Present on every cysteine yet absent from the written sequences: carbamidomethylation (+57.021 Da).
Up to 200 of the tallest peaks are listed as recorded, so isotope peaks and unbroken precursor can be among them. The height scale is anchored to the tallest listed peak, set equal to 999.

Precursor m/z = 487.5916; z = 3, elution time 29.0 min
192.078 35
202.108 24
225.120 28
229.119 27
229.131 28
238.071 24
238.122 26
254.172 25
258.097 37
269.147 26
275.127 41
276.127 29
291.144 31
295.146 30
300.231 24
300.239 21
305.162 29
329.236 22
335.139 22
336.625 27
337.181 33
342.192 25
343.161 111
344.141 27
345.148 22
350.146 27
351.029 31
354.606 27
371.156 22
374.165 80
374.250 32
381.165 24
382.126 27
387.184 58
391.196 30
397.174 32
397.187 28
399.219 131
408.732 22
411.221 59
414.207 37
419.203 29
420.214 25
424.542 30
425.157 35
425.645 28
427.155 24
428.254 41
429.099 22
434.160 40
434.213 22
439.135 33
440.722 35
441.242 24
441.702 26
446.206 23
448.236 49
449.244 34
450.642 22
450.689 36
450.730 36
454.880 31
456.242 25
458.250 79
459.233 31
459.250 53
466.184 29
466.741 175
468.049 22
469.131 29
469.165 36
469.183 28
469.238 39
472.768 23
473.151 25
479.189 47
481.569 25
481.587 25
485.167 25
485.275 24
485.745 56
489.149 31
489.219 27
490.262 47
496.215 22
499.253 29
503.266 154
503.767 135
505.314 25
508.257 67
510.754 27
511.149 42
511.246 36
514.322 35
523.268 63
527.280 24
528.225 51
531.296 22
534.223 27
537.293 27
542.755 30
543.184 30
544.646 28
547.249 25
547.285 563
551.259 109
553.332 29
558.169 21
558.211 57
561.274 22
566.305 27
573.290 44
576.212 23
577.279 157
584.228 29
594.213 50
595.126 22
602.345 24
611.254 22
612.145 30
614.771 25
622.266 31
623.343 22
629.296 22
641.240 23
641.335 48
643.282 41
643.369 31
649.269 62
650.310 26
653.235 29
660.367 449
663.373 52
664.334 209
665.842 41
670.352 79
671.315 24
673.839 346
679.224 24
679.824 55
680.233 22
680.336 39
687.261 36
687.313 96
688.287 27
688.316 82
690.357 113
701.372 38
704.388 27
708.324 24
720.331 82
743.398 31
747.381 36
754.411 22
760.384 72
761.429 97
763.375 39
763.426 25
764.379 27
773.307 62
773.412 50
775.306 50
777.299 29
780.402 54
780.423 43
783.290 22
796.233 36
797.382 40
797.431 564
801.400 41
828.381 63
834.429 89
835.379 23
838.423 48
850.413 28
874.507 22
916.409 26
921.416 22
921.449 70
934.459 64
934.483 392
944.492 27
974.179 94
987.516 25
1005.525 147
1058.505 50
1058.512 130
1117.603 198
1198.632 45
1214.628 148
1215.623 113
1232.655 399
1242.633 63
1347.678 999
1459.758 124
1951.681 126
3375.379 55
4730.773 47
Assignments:
229.119,b2+
275.127,int. HH
343.161,b3+
374.165,y3-NH3+
391.196,y3+
399.219,y7++
428.254,a4+
456.242,b4+
459.233,y8-NH3++
459.250,int. IAHH
481.587,parent-H2O+++
490.262,y4+
503.266,y9++
503.767,y9++ isotope
527.280,b5+
547.285,y5+
660.367,y6+
664.334,b6+
773.412,a7+
780.402,y7-NH3+
797.431,y7+
801.400,b7+
934.483,y8+
987.516,y9-H2O+
1005.525,y9+
1214.628,y11-H2O+
1215.623,y11-H2O+ isotope
1232.655,y11+
1347.678,y12+
Best hit: LDNIAHHLGVTDR
How sure: almost certain, 99%
Also possible: none found
Modified residues: none; Molecular formula: C62H101N21O20; Intensity explained: 41%; Bonds covered: 10 of 12; Precursor neutral mass: 1459.753 Da

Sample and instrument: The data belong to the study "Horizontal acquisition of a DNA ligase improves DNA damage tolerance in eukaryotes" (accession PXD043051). The sample material stems from Adineta vaga. Experimental condition: material: whole animal soluble protein extract. Peptides were generated by digestion with trypsin. Measured on timsTOF Pro.